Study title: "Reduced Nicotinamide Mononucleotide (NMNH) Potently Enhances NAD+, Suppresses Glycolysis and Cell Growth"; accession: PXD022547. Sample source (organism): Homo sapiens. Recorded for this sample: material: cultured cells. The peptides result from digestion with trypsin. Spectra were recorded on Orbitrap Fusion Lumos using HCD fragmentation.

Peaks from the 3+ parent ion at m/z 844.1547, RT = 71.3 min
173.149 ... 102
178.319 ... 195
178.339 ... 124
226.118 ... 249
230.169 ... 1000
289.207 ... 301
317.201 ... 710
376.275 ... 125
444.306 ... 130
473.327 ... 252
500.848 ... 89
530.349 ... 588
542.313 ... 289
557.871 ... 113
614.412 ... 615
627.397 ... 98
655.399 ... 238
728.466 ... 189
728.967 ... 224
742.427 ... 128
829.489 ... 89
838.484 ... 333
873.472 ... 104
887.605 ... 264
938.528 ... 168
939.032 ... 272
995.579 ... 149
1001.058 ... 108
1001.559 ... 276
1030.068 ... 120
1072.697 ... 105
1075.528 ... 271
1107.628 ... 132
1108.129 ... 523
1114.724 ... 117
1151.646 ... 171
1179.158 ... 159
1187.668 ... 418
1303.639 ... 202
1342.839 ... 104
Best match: (+229.16)-SPQISMSDIDLNLK(+229.16)GPK(+229.16) (0.99)
PTMs: a TMT 6/10/11-plex tag on the N-terminus, a TMT 6/10/11-plex tag on K14 and a TMT 6/10/11-plex tag on K17 | Intensity explained: 76% | Cleavages seen: 14 of 16 | Protein: Neuroblast differentiation-associated protein AHNAK (AHNAK, Q09666) | Residues whose order the peaks leave open: P2-Q3, S7-D8
Explained peaks: int. PQ at 226.118 | tag ion at 230.169 | a1+ at 289.207 | b1+ at 317.201 | y1+ at 376.275 | y4++ at 444.306 | y2+ at 473.327 | y5++ at 500.848 | y3+ at 530.349 | b3+ at 542.313 | y6++ at 557.871 | y7++ at 614.412 | a4+ at 627.397 | b4+ at 655.399 | y9++ at 728.466 | y9++ isotope at 728.967 | b5+ at 742.427 | y11++ at 829.489 | p-NH3+++ at 838.484 | b6+ at 873.472 | y4+ at 887.605 | y13++ at 938.528 | y13++ isotope at 939.032 | b14++ at 1001.058 | b8+ at 1075.528 | y16++ at 1107.628 | y6+ at 1114.724 | b10+ at 1303.639 | y8+ at 1342.839